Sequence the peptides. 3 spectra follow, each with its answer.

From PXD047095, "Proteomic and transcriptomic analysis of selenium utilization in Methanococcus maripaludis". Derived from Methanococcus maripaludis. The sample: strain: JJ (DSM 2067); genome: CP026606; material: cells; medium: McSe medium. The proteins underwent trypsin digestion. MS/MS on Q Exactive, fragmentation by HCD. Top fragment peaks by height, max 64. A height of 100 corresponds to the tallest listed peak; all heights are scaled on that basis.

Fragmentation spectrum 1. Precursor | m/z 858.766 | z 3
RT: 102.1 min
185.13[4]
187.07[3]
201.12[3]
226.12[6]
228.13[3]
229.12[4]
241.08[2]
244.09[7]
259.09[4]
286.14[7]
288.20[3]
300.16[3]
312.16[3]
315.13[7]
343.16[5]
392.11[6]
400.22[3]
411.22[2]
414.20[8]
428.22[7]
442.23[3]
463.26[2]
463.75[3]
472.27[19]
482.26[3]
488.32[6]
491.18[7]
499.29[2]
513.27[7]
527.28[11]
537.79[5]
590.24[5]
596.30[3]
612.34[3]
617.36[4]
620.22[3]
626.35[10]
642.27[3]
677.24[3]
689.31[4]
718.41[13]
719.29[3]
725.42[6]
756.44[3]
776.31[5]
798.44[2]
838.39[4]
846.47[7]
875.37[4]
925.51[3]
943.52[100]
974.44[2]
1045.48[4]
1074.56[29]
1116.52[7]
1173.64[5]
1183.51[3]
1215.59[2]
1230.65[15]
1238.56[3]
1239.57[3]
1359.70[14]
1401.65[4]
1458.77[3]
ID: AIDGAVVVC[+57.0215]C[+57.0215]AVEGVMPQTETVLR (confident)
PTMs: carbamidomethylation on C9 and carbamidomethylation on C10 | From protein: Elongation factor 2 (fusA, Q6LXI2)
Labelled peaks: 943.52: y8, 1074.56: y9, 472.27: y8^2+, 1230.65: y11, 1359.70: y12, 718.41: y6, 527.28: b6, 626.35: b7, 491.18: VC[+57.0215]C[+57.0215]A internal, 244.09: DGA internal, 428.22: b5, 846.47: y7, 1116.52: b11, 286.14: IDG internal, 392.11: C[+57.0215]C[+57.0215]A internal, 488.32: y4, 226.12: PQ internal, 725.42: b8, 343.16: DGAV internal, 537.79: y9^2+, 1173.64: y10, 229.12: ID internal, 617.36: y5, 1401.65: b14, 185.13: b2, 1045.48: b10, 201.12: TV internal, 300.16: b3, 463.75: y8-NH3^2+, 1458.77: y13, 187.07: EG internal, 400.22: a5, 228.13: GAV internal, 925.51: y8-H2O, 288.20: y2, 463.26: y8-H2O^2+, 499.29: a6, 1215.59: b12

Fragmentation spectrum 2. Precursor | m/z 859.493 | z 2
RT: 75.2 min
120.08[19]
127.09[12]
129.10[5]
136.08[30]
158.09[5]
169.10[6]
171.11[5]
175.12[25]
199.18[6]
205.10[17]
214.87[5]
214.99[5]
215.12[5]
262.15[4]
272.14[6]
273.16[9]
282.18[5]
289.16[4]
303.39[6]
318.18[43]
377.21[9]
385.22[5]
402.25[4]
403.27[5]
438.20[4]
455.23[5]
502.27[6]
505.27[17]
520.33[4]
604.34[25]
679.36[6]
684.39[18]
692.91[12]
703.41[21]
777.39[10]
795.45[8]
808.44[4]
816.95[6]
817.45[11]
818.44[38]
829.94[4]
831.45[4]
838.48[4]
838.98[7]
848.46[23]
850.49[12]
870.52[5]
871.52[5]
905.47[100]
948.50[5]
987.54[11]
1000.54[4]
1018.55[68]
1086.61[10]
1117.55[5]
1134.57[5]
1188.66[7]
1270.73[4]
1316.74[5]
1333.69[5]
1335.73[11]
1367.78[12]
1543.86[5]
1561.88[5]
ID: IGYPALVRPSYVLGGR (fairly confident)
PTMs: none | From protein: Carbamoyl phosphate synthase large chain (carB, A0A2L1CCX7)
Labelled peaks: 136.08: Y immonium, 175.12: y1, 848.46: y8, 684.39: y13-NH3^2+, 850.49: p-H2O^2+, 692.91: y13^2+, 1367.78: y13-NH3, 987.54: y9-NH3, 1086.61: y10-NH3, 272.14: y3-NH3, 502.27: b5, 871.52: b8 13C, 1316.74: b12, 171.11: b2, 870.52: b8, 282.18: PAL internal, 158.09: y1-NH3, 215.12: y2-NH3, 385.22: y4-NH3, 1543.86: b15, 289.16: y3, 1270.73: y12-NH3, 402.25: y4

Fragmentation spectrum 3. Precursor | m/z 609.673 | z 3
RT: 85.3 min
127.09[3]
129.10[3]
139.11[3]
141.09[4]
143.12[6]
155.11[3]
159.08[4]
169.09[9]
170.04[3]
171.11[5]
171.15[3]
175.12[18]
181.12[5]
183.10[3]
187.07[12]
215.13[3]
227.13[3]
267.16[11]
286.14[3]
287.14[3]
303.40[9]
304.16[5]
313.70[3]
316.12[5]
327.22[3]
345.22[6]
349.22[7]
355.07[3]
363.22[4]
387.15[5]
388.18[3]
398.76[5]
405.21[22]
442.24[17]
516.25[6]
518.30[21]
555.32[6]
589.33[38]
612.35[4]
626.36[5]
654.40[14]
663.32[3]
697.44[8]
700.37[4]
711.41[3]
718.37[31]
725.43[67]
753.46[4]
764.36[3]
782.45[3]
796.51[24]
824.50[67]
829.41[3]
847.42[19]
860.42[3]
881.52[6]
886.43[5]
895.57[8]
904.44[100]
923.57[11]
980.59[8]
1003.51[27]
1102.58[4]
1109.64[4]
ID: GLRDLVAVVGEEALTER (confident)
PTMs: none | From protein: A-type ATP synthase subunit B (atpB, Q6LYE6)
Labelled peaks: 904.44: y8, 725.43: b7, 824.50: b8, 589.33: y5, 718.37: y6, 1003.51: y9, 796.51: a8, 405.21: y3, 518.30: y4, 847.42: y7, 175.12: y1, 442.24: b4, 654.40: b6, 187.07: GE internal, 923.57: b9, 895.57: a9, 697.44: a7, 980.59: b10, 555.32: b5, 143.12: a2, 304.16: y2, 171.11: b2, 316.12: GEE internal, 886.43: y8-H2O, 387.15: GEEA internal, 700.37: y6-H2O, 159.08: GE-CO internal, 1109.64: b11, 363.22: b7^2+, 1102.58: y10, 388.18: y3-NH3, 286.14: VGE internal, 327.22: b3, 155.11: b3-H2O^2+, 829.41: y7-H2O, 287.14: y2-NH3